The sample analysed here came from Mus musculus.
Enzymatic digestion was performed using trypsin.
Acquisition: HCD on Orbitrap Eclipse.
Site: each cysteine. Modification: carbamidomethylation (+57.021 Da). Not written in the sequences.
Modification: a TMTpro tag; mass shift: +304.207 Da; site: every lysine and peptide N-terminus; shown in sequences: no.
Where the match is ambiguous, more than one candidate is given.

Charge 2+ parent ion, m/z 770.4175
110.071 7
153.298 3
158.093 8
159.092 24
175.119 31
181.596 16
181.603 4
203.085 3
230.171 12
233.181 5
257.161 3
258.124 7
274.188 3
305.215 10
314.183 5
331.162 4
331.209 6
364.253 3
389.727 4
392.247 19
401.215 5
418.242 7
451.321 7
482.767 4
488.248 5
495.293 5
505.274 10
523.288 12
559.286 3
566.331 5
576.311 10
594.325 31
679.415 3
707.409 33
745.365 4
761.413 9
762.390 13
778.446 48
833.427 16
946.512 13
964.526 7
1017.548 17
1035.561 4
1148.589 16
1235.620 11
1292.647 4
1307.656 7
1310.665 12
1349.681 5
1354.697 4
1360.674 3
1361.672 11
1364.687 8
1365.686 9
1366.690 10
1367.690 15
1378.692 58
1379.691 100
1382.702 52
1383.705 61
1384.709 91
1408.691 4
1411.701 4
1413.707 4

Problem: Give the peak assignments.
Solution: {"y1-17": 158.093, "Imm-W": 159.092, "y1": 175.119, "int MA": 203.085, "y2-17": 257.161, "int AW": 258.124, "y2": 274.188, "whole tag": 305.215, "y3-17": 314.183, "int SSGV": 331.162, "y3": 331.209, "a1": 364.253, "b1": 392.247, "y4-17": 401.215, "y4": 418.242, "y5-17": 488.248, "a2": 495.293, "y5": 505.274, "b2": 523.288, "y6-17": 559.286, "a3": 566.331, "y6": 576.311, "b3": 594.325, "a4": 679.415, "b4": 707.409, "y7-17": 745.365, "prec-18^2": 761.413, "y7": 762.390, "b5": 778.446, "y8": 833.427, "y9": 946.512, "b6": 964.526, "y10": 1017.548, "b7": 1035.561, "y11": 1148.589}

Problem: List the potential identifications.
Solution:
* SMALAWASSGVR: 99%

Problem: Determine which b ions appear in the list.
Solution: b1, b2, b3, b4, b5, b6 and b7.